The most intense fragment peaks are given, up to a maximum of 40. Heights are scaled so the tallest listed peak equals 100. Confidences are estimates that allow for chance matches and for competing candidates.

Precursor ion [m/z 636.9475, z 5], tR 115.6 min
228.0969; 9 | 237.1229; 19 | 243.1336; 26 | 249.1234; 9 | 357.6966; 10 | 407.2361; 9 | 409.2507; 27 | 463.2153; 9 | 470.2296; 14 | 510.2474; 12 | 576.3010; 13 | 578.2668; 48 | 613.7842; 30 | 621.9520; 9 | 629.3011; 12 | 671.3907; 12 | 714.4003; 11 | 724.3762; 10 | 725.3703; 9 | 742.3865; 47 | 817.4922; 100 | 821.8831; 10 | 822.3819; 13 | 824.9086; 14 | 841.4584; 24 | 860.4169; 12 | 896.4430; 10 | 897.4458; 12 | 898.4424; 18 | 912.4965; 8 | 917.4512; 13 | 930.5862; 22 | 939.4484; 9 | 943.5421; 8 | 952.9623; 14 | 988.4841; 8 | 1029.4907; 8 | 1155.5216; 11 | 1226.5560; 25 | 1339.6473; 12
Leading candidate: FTVHSGLVAPLDRENVDTDAIIPK[+57.0215]QFLK
Est. probability: 0.35
Ions assigned:
b4++: 243.1336
b2: 249.1234
y6++: 409.2507
b6: 629.3011
internal-PK[+57.0215]QFL: 671.3907
y12-H2O++: 714.4003
b7-H2O: 724.3762
b7: 742.3865
y6: 817.4922
b8: 841.4584
b9: 912.4965
b17-NH3++: 917.4512
y7: 930.5862

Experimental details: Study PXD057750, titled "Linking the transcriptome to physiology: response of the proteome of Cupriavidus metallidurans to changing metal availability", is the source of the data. Biological source: Cupriavidus metallidurans CH34. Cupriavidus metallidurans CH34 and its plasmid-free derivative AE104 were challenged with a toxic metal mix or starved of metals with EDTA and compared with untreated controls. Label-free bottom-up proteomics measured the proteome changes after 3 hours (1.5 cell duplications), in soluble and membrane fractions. Peptides were generated by digestion with trypsin. For these measurements the instrument was Orbitrap Exploris 480 and fragmentation was done by HCD.